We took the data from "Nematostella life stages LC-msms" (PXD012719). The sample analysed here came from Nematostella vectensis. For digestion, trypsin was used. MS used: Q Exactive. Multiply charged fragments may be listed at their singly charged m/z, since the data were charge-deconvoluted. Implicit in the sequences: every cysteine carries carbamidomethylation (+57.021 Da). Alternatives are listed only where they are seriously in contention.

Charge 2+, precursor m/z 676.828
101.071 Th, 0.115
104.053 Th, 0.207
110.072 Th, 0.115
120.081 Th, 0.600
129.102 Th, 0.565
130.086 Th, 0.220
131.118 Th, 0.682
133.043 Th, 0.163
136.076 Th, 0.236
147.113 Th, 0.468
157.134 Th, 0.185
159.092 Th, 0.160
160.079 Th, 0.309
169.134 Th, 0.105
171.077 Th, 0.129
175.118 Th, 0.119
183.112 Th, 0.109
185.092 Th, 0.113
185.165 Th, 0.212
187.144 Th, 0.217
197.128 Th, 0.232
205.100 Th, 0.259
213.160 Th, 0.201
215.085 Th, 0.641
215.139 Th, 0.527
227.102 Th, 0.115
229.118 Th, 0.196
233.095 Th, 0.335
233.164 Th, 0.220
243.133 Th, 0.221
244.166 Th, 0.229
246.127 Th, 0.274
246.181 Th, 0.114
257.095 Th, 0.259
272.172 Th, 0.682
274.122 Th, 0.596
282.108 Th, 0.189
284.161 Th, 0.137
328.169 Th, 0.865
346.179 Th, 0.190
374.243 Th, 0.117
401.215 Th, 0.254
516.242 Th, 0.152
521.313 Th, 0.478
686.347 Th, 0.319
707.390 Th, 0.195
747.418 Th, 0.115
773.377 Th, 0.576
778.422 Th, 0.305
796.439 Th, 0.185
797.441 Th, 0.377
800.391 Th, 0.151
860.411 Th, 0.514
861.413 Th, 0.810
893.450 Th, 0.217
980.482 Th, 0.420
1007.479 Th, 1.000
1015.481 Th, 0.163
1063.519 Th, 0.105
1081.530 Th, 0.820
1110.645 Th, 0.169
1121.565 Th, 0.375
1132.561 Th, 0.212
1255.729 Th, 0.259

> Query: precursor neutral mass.
Multiplying (m/z − 1.00728) by 2 gives a neutral mass of 1351.641 Da.

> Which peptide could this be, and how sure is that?
1. MTLFSSGLDEPR: near certain

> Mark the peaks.
175.118 (y1); 272.172 (y2); 401.215 (y3); 516.242 (y4); 686.347 (y6); 773.377 (y7); 860.411 (y8); 1007.479 (y9); 233.095 (b2); 346.179 (b3); 215.085 (b2-H2O); 328.169 (b3-H2O); 205.100 (a2); 104.053 (imm. M); 120.081 (imm. F)

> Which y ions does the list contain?
y1, y2, y3, y4, y6, y7, y8 and y9.

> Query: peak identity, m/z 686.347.
The signal at m/z 686.347 corresponds to y6, namely the last 6 residues (GLDEPR), charge 1+.

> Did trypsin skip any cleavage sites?
No missed cleavages.

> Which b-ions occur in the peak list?
b2 and b3.